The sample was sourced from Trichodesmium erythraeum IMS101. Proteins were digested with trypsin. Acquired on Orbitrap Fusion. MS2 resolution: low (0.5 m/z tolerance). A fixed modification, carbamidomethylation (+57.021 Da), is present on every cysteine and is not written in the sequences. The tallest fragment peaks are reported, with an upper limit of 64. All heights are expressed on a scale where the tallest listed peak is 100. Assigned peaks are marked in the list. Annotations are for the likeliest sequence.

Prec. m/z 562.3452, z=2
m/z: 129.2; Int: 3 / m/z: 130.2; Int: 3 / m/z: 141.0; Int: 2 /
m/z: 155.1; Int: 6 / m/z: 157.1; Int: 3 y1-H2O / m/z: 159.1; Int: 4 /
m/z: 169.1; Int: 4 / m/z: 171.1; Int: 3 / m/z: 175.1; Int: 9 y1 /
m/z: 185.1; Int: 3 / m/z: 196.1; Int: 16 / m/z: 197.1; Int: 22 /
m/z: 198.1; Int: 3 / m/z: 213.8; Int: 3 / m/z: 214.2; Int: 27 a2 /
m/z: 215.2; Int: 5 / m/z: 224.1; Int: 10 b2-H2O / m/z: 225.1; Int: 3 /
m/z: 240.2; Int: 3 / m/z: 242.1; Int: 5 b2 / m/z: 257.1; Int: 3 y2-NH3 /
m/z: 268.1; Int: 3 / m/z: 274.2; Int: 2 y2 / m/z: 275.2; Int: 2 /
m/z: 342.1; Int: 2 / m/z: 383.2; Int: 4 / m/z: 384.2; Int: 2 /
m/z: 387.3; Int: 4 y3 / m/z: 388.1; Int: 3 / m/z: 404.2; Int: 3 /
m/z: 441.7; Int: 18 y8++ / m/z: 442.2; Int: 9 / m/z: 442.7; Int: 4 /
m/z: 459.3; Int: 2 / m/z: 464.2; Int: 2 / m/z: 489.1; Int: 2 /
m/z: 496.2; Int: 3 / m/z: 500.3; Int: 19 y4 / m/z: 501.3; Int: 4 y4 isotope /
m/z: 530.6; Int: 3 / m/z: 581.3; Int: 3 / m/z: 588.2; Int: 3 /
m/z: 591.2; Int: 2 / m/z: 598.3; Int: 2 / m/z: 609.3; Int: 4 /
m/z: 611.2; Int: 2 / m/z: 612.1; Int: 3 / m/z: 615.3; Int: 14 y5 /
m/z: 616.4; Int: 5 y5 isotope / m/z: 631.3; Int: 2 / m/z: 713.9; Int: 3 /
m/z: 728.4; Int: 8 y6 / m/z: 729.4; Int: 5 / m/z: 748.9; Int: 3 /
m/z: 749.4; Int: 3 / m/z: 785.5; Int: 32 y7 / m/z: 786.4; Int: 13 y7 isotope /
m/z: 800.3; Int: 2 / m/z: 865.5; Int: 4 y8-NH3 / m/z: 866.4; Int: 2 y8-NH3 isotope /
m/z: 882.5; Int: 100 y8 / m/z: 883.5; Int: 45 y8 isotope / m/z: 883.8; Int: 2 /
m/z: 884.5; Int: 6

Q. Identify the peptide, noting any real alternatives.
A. QLPGIDLLVR
Probability: 99%
Also possible: -

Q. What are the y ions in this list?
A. y1, y2, y3, y4, y5, y6, y7 and y8.

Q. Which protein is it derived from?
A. Peptidase M48, Ste24p (Tery_1907, Q114B2), residues 30 to 39.

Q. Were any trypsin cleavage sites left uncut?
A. No missed cleavages.